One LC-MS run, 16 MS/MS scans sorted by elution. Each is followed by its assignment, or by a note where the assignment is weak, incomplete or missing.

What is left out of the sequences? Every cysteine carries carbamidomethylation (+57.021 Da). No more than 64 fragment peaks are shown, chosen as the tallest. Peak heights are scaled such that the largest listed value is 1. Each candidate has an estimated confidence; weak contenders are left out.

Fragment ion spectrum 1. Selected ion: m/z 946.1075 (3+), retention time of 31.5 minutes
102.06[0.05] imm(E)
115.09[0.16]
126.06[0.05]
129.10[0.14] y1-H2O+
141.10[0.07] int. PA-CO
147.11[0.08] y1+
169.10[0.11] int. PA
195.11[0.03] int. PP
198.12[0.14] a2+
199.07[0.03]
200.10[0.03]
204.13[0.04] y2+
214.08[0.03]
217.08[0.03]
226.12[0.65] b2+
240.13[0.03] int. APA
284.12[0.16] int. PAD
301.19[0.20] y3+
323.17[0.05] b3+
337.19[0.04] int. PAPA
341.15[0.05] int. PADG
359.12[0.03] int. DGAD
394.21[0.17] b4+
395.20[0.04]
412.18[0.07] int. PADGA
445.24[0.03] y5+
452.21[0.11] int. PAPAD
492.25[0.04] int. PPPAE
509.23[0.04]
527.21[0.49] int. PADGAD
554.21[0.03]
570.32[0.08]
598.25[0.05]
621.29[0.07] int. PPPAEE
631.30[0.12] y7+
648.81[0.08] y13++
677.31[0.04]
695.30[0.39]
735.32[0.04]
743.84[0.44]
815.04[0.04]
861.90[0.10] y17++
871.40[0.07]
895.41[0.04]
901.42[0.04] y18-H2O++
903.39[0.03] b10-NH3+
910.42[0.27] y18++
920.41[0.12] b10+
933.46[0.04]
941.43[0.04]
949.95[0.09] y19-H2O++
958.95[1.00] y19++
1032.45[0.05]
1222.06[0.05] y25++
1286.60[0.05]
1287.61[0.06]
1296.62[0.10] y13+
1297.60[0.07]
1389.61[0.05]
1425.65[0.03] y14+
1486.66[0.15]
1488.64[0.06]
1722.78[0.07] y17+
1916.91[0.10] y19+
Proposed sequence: PQPAPADGADPPPAEEPEARPDGEGSPGK
Confidence in the match: 0.90
Measured neutral mass: 2835.301 Da

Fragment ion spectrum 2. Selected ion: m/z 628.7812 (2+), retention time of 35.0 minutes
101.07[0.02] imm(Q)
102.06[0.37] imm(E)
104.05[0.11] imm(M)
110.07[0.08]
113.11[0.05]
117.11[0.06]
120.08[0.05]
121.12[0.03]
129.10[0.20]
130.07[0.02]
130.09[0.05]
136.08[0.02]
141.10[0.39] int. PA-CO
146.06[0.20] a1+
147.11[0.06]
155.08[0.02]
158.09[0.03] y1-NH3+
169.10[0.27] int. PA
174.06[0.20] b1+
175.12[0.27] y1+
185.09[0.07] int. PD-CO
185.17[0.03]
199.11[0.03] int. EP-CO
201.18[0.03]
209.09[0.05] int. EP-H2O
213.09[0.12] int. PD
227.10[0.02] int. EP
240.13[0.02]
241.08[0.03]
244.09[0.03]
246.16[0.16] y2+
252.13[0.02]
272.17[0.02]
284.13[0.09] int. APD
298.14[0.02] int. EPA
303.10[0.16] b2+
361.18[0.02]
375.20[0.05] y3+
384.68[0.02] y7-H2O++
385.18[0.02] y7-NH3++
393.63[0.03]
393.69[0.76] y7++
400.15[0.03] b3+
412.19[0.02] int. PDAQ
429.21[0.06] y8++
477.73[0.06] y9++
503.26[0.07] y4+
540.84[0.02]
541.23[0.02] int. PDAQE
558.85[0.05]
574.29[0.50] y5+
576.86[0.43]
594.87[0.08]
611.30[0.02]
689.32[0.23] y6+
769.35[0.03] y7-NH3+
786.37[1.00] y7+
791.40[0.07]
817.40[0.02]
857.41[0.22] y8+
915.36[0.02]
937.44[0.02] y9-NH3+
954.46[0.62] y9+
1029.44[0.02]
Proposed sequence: [+42.0106]-MEPAPDAQEAR
Confidence in the match: 0.99
Measured neutral mass: 1255.548 Da

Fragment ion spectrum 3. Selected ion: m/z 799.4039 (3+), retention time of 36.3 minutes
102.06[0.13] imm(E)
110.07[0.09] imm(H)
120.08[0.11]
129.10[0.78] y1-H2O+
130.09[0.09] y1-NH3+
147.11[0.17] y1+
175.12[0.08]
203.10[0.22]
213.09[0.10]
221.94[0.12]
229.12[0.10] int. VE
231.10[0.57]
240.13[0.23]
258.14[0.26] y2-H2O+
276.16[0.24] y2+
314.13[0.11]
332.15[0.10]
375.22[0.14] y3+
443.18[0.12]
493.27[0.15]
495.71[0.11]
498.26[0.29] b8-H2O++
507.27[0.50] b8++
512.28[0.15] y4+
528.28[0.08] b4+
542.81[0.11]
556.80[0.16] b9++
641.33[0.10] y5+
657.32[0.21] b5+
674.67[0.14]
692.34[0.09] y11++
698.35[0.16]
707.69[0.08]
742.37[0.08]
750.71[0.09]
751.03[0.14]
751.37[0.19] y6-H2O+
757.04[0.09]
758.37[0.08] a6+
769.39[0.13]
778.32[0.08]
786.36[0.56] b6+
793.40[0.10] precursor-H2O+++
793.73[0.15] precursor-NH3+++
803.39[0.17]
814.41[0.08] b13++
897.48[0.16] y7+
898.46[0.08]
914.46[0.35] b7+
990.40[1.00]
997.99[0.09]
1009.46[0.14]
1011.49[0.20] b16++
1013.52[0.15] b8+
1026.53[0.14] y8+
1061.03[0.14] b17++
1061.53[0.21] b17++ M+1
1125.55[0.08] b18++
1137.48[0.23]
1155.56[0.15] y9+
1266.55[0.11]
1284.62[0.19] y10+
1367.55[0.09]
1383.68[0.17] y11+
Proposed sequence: RLEEEEKVVEEEKQEHVEK
Confidence in the match: 0.99
Measured neutral mass: 2395.190 Da

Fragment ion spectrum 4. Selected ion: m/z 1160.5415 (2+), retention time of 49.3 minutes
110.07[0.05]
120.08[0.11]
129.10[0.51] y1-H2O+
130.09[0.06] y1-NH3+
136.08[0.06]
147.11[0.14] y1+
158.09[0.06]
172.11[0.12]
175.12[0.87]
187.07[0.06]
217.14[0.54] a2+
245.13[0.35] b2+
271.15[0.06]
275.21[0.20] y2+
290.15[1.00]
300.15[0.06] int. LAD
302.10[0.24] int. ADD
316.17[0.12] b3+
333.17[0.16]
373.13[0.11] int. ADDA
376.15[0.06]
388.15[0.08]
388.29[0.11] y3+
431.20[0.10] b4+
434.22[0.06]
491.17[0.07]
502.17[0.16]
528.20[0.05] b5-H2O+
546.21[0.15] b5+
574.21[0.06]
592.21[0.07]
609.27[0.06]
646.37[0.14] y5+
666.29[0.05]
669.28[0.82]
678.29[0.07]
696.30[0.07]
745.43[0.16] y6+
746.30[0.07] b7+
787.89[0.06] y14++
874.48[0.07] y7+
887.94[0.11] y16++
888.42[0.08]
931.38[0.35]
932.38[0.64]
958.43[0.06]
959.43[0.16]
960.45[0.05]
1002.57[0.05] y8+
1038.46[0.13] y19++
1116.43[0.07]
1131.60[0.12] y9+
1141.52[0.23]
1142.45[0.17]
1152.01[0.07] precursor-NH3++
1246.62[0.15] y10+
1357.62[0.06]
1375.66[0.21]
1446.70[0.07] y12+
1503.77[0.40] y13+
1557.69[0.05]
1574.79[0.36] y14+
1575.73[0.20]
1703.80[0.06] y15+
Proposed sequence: MLADDAEAGAEDEKEVEELKK
Confidence in the match: 0.90
Measured neutral mass: 2319.068 Da

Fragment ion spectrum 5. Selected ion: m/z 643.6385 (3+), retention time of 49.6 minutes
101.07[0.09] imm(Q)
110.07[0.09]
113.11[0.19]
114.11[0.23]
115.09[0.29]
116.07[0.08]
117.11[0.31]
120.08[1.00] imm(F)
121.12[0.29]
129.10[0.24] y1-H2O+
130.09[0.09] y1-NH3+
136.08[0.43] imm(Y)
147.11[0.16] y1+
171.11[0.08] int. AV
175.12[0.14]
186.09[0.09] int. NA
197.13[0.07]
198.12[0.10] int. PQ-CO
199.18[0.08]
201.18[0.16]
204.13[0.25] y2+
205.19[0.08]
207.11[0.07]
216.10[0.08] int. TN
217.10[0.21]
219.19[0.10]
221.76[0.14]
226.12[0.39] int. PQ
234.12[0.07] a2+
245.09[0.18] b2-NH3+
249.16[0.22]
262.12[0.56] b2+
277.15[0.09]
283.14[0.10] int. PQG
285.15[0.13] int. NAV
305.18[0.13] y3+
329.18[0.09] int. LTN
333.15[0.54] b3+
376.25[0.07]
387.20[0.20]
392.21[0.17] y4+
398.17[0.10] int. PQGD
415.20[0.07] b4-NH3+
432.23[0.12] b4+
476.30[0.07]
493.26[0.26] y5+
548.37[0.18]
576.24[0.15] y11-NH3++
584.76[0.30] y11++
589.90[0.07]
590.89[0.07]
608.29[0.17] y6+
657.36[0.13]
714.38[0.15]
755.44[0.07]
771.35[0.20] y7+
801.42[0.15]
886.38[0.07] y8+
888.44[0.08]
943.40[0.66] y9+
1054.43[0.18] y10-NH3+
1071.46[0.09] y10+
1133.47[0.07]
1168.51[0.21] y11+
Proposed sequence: FNAVLTNPQGDYDTSTGK selected as M+1
Confidence in the match: 0.85
Competing matches: another sequence or form - 0.15
Measured neutral mass: 1927.894 Da (M+1 peak)

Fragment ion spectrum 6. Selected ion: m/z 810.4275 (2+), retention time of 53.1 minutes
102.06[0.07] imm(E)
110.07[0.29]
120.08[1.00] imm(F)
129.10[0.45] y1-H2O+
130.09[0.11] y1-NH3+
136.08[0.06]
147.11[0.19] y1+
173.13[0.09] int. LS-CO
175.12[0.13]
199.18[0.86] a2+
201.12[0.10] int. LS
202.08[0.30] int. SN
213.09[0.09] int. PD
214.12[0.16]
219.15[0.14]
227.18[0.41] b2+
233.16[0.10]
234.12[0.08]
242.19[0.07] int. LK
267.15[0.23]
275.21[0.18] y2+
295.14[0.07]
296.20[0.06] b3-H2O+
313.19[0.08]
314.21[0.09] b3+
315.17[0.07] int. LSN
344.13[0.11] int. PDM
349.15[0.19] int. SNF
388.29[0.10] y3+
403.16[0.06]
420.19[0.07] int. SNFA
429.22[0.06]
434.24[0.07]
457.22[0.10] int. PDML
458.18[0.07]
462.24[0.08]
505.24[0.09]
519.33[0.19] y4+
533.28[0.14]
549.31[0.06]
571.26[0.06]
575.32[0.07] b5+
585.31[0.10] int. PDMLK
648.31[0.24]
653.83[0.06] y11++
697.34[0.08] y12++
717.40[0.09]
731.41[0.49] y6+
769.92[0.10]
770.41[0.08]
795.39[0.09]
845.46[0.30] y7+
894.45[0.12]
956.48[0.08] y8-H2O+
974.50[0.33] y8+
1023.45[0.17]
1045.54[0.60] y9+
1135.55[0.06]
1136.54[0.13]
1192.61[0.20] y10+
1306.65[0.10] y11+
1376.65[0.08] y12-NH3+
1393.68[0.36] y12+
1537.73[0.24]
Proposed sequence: ILSNFAENPDMLKK
Confidence in the match: 0.99
Measured neutral mass: 1618.840 Da

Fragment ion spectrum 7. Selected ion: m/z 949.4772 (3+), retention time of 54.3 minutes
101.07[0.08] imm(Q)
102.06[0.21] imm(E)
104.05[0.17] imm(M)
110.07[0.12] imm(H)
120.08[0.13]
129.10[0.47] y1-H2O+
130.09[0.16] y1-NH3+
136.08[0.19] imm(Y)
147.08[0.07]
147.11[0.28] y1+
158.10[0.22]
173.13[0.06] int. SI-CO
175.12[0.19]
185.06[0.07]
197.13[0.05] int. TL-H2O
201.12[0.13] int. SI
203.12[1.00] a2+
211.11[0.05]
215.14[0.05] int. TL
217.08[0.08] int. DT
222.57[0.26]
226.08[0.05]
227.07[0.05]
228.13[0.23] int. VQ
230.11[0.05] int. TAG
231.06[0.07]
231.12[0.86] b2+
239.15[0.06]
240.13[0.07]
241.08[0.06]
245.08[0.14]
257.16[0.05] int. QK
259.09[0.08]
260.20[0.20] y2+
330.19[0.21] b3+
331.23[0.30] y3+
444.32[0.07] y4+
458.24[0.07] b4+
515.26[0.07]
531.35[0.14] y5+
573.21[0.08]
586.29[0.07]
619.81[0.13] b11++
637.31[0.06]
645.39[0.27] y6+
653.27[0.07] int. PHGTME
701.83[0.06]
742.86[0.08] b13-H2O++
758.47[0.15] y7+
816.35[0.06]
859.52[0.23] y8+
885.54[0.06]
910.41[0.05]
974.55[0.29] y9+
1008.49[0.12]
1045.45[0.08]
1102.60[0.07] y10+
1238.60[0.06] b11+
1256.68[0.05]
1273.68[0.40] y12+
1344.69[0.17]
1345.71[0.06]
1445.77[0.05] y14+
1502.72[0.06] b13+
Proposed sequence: MVVQKPHGTMEYTAGNQDTLNSIALK
Confidence in the match: 0.99
Measured neutral mass: 2845.410 Da

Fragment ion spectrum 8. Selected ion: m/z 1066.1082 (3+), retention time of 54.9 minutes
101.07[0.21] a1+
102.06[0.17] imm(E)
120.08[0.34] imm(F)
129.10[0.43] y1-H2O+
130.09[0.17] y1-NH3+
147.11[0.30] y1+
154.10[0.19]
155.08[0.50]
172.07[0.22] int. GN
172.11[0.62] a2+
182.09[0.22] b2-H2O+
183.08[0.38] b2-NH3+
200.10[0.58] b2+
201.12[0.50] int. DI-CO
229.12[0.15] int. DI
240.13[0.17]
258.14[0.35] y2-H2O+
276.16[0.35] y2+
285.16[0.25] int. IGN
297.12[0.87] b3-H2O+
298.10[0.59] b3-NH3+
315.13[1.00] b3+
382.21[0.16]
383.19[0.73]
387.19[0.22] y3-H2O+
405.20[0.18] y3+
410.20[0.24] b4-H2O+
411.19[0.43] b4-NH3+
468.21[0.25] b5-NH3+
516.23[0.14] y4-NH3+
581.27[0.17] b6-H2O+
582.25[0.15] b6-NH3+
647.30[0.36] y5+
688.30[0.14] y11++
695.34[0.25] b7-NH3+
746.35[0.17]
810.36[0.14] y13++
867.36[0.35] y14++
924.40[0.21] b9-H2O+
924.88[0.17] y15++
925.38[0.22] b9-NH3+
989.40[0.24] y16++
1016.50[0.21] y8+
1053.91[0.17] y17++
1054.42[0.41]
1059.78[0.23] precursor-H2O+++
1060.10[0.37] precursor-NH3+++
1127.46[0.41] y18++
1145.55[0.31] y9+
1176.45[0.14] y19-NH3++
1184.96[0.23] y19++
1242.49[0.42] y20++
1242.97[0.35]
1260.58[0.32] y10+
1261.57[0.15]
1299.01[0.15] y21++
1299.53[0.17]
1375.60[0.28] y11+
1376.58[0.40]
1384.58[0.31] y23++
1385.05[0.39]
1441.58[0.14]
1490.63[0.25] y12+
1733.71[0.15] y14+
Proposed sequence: QADIGNLDDFEEDNEDDDENRVNQEEK selected as M+1
Confidence in the match: 0.90
Measured neutral mass: 3195.303 Da (M+1 peak)

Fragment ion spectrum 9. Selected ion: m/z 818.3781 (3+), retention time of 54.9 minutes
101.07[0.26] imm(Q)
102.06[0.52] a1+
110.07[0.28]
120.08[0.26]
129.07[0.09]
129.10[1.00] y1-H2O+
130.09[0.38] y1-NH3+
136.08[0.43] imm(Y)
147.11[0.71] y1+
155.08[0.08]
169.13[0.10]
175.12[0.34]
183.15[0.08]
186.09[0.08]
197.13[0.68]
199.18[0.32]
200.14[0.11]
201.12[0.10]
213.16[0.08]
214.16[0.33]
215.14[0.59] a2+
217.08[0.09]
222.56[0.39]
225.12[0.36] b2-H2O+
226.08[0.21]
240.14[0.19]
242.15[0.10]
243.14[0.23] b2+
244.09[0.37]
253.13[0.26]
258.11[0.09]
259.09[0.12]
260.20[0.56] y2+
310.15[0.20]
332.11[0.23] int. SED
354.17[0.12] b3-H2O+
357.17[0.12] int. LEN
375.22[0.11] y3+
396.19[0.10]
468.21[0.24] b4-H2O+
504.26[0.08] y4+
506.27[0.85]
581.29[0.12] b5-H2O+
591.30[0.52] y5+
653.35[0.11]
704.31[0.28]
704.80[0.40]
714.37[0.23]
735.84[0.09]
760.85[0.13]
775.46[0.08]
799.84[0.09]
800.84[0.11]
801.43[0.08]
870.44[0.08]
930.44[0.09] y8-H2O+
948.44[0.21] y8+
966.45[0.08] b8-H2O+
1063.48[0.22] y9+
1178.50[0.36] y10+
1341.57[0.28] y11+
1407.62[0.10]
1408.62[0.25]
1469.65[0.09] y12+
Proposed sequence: Q[+0.9840]LENLEQQKYDDEDISEDIK
Confidence in the match: 0.85
Competing matches: QLEN[+0.9840]LEQQKYDDEDISEDIK - 0.05
These differ only in where the modification sits.
Measured neutral mass: 2452.112 Da

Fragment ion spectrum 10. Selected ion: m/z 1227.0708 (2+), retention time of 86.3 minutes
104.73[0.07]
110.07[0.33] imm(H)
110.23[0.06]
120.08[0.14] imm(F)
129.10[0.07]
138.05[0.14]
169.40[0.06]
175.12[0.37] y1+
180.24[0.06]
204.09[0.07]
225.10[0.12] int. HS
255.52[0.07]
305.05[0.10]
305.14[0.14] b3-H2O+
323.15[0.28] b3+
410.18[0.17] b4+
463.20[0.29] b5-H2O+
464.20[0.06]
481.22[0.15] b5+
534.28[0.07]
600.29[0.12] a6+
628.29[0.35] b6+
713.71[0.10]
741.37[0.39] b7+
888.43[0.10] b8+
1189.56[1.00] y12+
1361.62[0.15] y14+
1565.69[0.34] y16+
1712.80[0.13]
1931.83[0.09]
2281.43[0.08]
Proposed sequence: ANHSAFLFGFGDGGGGPTQTMLDR
Confidence in the match: 0.90
Measured neutral mass: 2452.127 Da

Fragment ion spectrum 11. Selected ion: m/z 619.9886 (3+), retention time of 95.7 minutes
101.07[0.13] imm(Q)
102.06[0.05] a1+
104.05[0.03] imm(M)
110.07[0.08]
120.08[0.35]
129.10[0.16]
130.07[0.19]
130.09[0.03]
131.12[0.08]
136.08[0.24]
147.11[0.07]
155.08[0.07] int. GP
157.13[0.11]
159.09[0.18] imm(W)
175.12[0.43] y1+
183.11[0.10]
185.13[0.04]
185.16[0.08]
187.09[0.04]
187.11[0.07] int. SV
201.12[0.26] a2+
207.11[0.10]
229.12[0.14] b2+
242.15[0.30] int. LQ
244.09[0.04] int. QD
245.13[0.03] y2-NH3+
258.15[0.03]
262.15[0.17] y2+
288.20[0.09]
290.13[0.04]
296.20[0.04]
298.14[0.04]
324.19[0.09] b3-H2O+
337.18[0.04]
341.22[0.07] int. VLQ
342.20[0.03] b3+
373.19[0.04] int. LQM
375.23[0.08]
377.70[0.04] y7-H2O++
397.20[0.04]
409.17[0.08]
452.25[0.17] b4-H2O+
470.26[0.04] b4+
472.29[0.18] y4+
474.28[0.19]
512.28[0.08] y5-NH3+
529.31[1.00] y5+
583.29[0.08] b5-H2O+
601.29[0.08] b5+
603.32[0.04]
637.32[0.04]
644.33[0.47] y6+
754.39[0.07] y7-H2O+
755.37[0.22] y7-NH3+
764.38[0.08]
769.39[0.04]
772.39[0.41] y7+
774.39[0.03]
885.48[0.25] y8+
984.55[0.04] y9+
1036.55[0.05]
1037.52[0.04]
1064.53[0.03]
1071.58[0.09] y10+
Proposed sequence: EVLQMWSVLQDGPISR
Confidence in the match: 0.99
Measured neutral mass: 1856.944 Da

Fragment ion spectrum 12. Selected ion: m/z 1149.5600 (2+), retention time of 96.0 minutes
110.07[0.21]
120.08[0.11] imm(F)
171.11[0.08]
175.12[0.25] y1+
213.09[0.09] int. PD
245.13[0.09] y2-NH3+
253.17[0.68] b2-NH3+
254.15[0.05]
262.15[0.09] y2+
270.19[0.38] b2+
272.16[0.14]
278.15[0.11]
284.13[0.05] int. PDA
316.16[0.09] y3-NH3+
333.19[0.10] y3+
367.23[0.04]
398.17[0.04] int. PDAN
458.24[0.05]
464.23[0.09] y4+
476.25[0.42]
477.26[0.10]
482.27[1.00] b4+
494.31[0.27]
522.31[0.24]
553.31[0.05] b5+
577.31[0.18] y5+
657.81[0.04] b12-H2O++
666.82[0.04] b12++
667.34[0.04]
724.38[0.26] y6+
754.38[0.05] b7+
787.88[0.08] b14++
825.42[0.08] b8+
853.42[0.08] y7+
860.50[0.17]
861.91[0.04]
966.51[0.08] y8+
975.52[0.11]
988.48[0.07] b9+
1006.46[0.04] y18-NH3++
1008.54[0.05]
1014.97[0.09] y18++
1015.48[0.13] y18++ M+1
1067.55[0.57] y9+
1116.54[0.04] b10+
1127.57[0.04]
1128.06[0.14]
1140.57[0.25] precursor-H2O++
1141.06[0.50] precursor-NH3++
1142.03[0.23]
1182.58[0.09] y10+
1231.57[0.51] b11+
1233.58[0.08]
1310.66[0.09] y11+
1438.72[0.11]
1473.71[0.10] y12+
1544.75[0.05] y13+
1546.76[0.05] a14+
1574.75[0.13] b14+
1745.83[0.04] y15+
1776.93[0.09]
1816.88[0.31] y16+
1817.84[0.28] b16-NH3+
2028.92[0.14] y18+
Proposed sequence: LRPDANSAYQDTLEFLMASR
Confidence in the match: 0.99
Measured neutral mass: 2297.105 Da

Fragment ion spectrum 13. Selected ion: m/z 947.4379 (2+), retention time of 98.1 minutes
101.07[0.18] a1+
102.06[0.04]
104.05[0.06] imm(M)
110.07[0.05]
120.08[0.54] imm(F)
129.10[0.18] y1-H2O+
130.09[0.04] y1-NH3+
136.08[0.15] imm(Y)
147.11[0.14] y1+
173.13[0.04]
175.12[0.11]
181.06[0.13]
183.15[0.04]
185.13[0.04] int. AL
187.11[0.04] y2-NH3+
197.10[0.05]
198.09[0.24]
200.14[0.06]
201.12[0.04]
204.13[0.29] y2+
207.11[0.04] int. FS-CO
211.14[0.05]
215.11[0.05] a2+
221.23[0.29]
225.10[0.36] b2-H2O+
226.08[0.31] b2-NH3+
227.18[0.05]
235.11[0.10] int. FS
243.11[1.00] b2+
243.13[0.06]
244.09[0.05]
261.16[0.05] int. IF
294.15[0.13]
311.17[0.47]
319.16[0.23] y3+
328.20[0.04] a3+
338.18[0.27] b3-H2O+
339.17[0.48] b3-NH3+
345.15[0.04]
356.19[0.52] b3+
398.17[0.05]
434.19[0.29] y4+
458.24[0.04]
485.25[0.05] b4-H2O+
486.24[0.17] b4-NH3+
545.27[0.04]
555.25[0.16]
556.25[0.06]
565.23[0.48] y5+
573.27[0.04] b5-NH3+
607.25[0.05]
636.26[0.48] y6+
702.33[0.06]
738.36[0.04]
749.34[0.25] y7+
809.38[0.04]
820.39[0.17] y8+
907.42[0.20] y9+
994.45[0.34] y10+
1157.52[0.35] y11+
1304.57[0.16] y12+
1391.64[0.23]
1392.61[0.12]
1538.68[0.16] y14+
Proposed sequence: QNIFSFYSSALAMDDGK
Confidence in the match: 0.99
Measured neutral mass: 1892.861 Da

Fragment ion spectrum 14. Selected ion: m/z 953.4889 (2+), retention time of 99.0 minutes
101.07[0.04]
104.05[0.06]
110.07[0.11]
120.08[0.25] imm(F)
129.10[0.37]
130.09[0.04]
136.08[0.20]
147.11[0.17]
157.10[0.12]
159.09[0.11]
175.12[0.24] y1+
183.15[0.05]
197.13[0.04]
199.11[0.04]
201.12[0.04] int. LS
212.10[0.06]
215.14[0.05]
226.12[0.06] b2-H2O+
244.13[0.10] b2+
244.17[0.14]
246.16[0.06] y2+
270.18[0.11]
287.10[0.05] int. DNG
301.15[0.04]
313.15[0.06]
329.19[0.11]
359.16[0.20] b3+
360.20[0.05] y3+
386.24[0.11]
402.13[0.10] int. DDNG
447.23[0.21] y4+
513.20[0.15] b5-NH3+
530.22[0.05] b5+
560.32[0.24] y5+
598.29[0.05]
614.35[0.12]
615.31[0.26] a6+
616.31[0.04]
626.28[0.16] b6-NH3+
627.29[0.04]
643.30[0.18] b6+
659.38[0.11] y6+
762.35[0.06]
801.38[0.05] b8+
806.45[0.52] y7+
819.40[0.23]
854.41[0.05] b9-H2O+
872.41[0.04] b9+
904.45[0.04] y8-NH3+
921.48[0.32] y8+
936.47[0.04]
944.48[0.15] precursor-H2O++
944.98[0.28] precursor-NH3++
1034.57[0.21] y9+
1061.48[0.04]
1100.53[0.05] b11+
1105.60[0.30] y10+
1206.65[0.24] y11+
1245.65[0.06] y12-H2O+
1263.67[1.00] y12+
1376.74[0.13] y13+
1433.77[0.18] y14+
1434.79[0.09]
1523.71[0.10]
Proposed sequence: KDDNGIGTAIDFVLSNAR
Confidence in the match: 0.99
Measured neutral mass: 1904.963 Da

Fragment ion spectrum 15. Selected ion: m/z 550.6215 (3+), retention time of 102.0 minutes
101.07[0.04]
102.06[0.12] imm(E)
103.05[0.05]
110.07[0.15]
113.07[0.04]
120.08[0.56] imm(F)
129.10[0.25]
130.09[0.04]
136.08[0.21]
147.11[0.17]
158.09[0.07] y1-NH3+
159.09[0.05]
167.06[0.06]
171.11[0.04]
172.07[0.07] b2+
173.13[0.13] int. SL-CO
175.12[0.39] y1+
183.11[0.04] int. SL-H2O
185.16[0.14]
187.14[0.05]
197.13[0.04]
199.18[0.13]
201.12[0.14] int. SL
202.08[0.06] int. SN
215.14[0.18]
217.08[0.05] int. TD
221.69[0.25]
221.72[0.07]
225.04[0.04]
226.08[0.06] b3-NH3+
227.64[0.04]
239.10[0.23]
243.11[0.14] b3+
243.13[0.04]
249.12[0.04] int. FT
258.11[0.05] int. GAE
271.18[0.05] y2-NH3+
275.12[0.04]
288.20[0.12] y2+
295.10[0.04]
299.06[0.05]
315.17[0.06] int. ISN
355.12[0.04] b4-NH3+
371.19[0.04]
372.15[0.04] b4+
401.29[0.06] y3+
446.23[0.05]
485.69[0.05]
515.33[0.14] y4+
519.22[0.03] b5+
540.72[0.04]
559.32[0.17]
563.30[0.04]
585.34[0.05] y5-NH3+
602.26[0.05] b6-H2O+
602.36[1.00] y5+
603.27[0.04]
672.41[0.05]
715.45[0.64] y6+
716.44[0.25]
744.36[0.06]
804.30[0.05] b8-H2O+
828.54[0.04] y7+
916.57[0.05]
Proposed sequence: NGAEFTDSLISNLLR
Confidence in the match: 0.99
Measured neutral mass: 1648.843 Da

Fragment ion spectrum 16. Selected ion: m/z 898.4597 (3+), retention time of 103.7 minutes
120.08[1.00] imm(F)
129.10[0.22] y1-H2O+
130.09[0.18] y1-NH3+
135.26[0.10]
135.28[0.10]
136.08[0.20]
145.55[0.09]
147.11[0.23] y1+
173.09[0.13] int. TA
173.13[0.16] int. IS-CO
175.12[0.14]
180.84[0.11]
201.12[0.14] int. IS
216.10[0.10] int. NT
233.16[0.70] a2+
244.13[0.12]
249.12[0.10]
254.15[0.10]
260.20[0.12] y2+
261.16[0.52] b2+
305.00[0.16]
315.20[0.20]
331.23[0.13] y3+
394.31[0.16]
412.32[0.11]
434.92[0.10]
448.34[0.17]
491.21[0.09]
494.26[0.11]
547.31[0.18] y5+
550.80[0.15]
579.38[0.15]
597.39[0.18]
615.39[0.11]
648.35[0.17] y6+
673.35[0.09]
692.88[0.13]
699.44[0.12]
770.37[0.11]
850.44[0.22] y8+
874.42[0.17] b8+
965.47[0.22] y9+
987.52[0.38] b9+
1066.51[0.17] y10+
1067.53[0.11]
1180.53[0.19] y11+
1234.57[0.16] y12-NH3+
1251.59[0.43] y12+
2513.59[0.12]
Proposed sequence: FISNPN[+0.9840]SIILAVTAANTDMATSEALK
Confidence in the match: 0.50
Competing matches: FISN[+0.9840]PNSIILAVTAANTDMATSEALK - 0.50
These differ only in where the modification sits.
Measured neutral mass: 2692.357 Da

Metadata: Organism of origin: Homo sapiens. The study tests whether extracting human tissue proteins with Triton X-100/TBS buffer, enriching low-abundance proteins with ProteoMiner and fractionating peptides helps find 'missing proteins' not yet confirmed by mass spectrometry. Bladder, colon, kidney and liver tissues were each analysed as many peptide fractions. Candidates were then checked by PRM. Recorded for this sample: material: kidney tissue; method: LC-MS/MS, Q Exactive HF. Digestion was done with trypsin. Fragmentation type: HCD.